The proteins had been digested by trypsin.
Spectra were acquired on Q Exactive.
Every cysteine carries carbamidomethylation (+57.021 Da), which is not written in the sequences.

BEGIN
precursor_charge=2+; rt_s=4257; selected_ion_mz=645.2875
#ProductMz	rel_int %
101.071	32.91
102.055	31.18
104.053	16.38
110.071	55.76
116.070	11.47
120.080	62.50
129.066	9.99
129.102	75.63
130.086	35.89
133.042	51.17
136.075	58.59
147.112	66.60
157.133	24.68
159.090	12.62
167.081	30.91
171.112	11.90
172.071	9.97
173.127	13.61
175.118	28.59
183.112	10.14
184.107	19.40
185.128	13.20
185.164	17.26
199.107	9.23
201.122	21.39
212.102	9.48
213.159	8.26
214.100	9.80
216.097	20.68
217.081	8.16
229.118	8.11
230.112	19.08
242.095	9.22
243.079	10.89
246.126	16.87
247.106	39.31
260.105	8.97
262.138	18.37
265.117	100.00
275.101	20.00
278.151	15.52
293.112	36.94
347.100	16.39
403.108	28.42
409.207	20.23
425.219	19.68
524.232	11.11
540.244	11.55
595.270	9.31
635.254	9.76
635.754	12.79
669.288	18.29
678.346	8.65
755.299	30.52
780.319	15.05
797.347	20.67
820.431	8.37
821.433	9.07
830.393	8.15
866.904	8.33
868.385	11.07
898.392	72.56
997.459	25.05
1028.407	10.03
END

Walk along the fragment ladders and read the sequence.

The precursor sits at m/z 645.2875 with charge 2+, so the neutral mass is 1288.560 Da.

Reading from the C-terminal end, the y series starts at water plus a proton (19.018):
y1 147.112: +128.094 = K
y2 278.151: +131.039 = M
y3 425.219: +147.068 = F
y4 540.244: +115.025 = D
y5 669.288: +129.044 = E
y6 797.347: +128.059 = Q
y7 898.392: +101.045 = T
y8 997.459: +99.067 = V
From the last y ion to the whole peptide (MH+): 292.11 = a gap consistent with E + Y

Result: [292.11]VTQEDFMK, incomplete where a mass is shown.

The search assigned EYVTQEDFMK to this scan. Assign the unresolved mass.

292.11 = EY (calculated 292.106)
Its calculated mass is 1288.565 Da, and the precursor gives 1288.560.

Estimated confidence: 99%
Assigned peaks:
Imm-Q	101.071
a1	102.055
Imm-M	104.053
Imm-F	120.080
y1-H2O	129.102
y1-NH3	130.086
Imm-Y	136.075
y1	147.112
VT-CO internal	173.127
VT-H2O internal	183.112
VT internal	201.122
TQ-H2O internal	212.102
TQ internal	230.112
a2	265.117
b2-H2O	275.101
y2	278.151
b2	293.112
y3	425.219
y4	540.244
y5	669.288
y6-NH3	780.319
y6	797.347
y7	898.392
y8	997.459
Probable second peptide in the scan: QMCICADFDK, charge 2, m/z 644.26; its peaks: b2 260.105, y2 262.138, y3 409.207, y4 524.232, y5 595.270, y6 755.299, y7 868.385, y8 1028.407